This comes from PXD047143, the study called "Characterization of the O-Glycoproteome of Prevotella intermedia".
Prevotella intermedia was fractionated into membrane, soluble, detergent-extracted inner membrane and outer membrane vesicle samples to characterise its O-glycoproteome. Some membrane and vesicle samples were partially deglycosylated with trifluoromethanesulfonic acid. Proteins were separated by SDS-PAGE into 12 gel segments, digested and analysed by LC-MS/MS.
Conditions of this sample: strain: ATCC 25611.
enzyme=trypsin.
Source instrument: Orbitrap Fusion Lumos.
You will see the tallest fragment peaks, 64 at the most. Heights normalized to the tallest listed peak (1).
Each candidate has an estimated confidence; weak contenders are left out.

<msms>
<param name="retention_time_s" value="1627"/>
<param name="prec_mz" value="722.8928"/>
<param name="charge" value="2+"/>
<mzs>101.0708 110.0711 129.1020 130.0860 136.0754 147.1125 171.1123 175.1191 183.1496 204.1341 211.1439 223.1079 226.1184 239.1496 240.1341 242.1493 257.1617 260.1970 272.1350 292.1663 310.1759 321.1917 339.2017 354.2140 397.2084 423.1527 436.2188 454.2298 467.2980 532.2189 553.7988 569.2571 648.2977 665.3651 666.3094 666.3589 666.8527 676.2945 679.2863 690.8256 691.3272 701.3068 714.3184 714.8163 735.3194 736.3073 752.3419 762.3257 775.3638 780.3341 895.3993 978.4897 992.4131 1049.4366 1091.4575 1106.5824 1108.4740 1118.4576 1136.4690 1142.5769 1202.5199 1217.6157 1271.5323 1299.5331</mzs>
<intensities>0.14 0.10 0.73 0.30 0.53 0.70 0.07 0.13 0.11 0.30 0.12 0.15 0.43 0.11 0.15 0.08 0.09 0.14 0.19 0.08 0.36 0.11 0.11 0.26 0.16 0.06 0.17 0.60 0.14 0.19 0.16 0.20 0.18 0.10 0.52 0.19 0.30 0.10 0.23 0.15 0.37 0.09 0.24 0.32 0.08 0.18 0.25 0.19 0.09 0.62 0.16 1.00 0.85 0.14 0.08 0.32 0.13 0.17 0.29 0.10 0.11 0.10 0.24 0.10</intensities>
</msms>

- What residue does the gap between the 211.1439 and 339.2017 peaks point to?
  A residue mass of 128.0586, that of glutamine (Q), matches the observed gap of 128.0578.

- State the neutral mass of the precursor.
  Mass (neutral) 1443.771 Da, computed as (m/z − 1.00728) × 2.

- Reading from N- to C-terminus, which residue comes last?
  Lysine (K).

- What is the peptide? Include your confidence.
  1. LPQKPTDFSGAVGK (confidence 0.99)

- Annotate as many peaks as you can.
  y1 +K	147.1125
y2 +G	204.1341
y7	665.3651
y10 +PTD	978.4897
y11 +K	1106.5824
y11²⁺	553.7988
b2 +LP	211.1439
b3 +Q	339.2017
b4 +K	467.2980
b11	1142.5769
y1-H2O	129.1020
y1-NH3	130.0860
y12-NH3	1217.6157
b3-H2O	321.1917
a2	183.1496
internal PQK	354.2140
Q immonium	101.0708

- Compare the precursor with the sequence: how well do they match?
  Referenced to the computed m/z of 722.8934, the error is -0.8 ppm.

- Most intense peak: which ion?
  What appears at m/z 978.4897 is y10, namely the last 10 residues (PTDFSGAVGK), charge 1+.

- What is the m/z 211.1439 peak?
  mz=211.1439; ion=b2; description=the first 2 residues (LP), charge 1+